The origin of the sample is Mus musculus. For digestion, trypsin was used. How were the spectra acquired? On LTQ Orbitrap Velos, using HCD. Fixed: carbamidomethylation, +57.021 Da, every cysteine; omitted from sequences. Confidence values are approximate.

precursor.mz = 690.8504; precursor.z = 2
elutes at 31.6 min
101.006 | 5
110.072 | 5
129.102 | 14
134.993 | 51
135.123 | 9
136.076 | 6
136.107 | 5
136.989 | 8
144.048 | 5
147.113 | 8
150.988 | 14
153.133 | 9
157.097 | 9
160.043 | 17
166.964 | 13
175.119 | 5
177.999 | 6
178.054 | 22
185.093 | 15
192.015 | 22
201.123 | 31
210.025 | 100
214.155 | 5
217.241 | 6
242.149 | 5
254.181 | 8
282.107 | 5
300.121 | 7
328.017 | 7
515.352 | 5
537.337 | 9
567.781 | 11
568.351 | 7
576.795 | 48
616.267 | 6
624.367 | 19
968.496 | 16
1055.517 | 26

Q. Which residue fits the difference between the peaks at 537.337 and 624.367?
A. Between the peaks lies a gap of 87.030, matching serine (S), for which the residue mass is 87.032.

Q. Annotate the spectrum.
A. y1-H2O+ 135.12 | y1-NH3+ 136.11 | y1+ 153.13 | a2+ 201.12 | y2+ 254.18 | PSD-H2O internal 282.11 | PSD internal 300.12 | y5+ 537.34 | y11++ 576.80 | y6+ 624.37 | y9+ 968.50

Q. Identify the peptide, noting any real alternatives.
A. DIPSDTQSPVSTK[Label:13C(6)]
Confidence: 0.99

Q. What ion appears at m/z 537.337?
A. m/z 537.337: y5+, the last 5 residues (PVSTK), charge 1+.

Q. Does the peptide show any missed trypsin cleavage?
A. No.

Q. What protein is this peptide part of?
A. Myb-binding protein 1A (Mybbp1a, Q7TPV4), residues 1157 to 1169.